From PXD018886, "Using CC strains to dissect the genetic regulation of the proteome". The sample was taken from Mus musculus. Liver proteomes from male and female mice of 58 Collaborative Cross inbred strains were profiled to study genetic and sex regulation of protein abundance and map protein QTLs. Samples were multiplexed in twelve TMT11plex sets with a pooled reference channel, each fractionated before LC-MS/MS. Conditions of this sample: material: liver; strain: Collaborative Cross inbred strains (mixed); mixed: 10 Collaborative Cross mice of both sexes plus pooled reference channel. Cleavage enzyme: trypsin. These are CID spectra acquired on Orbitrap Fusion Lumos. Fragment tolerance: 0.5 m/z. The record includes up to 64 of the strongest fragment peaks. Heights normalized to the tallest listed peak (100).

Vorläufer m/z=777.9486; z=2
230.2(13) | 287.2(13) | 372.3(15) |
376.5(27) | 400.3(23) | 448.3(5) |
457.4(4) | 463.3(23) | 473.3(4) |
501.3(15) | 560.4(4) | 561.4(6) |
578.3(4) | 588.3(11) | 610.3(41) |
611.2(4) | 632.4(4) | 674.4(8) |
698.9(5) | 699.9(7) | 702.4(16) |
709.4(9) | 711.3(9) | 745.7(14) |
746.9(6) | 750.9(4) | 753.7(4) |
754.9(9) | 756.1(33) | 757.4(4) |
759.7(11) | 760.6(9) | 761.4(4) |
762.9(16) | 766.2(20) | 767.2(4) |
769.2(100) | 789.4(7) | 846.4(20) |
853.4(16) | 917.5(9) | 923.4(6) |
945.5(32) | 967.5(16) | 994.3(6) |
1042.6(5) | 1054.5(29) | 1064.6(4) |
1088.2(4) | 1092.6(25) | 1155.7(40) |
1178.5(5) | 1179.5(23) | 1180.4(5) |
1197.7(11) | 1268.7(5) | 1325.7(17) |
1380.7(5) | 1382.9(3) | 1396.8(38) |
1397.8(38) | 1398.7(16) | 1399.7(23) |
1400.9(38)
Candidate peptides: {"(+229.16)-GITSNSGVFSK(+229.16)": "99%"}
Modified residues: a TMT 6/10/11-plex tag on the N-terminus and a TMT 6/10/11-plex tag on K11
Elemental formula: C63[13C]8H117N15[15N]2O21
Theoretical neutral mass: 1553.8819 Da
Precursor mass error: +0.5 ppm
Share of listed intensity explained: 54%
Cleavages seen: 10 of 10
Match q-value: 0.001
Precursor neutral mass: 1553.883 Da
Peptide ends: one end was not made by the enzyme
Annotation: 769.2 = precursor-H2O^2+, 610.3 = y3, 1155.7 = y9, 945.5 = b8, 1054.5 = y8, 1092.6 = b9, 463.3 = y2, 1179.5 = b10, 400.3 = b2, 846.4 = b7, 967.5 = y7, 702.4 = b5, 853.4 = y6, 372.3 = a2, 501.3 = b3, 287.2 = b1, 588.3 = b4, 917.5 = a8, 709.4 = y4, 789.4 = b6, 1268.7 = y10, 1180.4 = b10 isotope, 560.4 = a4, 611.2 = y3 isotope, 1064.6 = a9, 578.3 = y9^2+, 473.3 = a3